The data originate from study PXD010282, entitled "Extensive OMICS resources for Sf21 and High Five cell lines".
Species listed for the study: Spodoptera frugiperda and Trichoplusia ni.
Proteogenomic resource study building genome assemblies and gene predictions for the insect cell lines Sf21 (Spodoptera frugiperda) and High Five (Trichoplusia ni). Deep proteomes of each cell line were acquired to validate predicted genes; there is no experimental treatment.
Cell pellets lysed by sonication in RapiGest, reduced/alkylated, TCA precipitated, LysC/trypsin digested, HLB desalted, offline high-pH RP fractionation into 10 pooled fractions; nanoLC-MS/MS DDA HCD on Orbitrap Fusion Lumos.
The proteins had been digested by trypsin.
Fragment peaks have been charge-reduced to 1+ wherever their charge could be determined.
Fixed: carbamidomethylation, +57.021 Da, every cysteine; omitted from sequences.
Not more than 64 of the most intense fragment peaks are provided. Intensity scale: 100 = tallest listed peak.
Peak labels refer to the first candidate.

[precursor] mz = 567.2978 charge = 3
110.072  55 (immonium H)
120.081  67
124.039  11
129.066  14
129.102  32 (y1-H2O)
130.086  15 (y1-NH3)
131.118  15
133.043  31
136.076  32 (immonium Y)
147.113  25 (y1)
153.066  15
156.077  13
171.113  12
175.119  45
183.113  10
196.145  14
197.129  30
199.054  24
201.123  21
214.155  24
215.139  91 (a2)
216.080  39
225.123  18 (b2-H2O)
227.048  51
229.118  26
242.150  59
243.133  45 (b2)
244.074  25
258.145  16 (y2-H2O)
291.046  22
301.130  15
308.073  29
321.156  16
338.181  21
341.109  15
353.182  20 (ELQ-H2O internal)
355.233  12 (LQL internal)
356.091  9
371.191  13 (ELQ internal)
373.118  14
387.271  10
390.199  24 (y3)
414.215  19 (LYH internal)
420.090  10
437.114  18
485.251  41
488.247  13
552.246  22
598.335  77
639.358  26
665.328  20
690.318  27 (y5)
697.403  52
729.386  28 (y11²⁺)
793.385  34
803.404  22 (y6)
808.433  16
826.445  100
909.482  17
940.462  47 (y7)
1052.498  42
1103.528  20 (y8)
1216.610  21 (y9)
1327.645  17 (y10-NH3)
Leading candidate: IELQLYHLYHNEK (secure, 99%)
Modified residues: none; Molecular formula: C79H118N20O22; Theoretical neutral mass: 1698.8730 Da; Intensity explained: 34%; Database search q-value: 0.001; Source protein: Structural maintenance of chromosomes protein (LOC118268960, A0A2H1WK95); Organism: Spodoptera frugiperda; Observed mass: 1698.872 Da; Residues whose order the peaks leave open: I1-E2, L3-Q4, Y9-H10, N11-E12